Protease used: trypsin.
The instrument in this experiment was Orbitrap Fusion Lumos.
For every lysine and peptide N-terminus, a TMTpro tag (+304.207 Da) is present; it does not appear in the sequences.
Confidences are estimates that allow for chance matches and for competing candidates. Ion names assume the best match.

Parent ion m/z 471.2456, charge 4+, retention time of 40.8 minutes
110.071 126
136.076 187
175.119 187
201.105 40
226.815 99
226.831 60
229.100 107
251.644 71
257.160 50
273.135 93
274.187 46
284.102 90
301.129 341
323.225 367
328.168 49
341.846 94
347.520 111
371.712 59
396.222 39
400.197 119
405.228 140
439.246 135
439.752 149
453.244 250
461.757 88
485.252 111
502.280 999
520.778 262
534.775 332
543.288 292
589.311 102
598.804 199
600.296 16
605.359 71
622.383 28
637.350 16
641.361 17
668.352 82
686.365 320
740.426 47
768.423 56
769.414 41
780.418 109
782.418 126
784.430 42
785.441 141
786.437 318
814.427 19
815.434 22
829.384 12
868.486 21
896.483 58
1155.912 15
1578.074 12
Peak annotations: 175.119 y1; 274.187 y2; 405.228 y3; 502.280 y4; 251.644 y4++; 589.311 y5; 686.365 y6; 814.427 y7; 396.222 b4++; 453.244 b5++; 534.775 b6++; 598.804 b7++; 257.160 y2-NH3; 485.252 y4-NH3; 668.352 y6-H2O; 201.105 internal-PM-CO; 229.100 internal-PM; 328.168 internal-PMV; 110.071 imm H; 136.076 imm Y
What it could be:
- YHVSNYQPSPMVR - secure, 99%
Formula: C78[13C]7H129N21[15N]2O23S; Calculated mass: 1880.9528 Da; Mass error: +0.3 ppm; Matched intensity: 49%; Stretches of unproven order: Y1-S4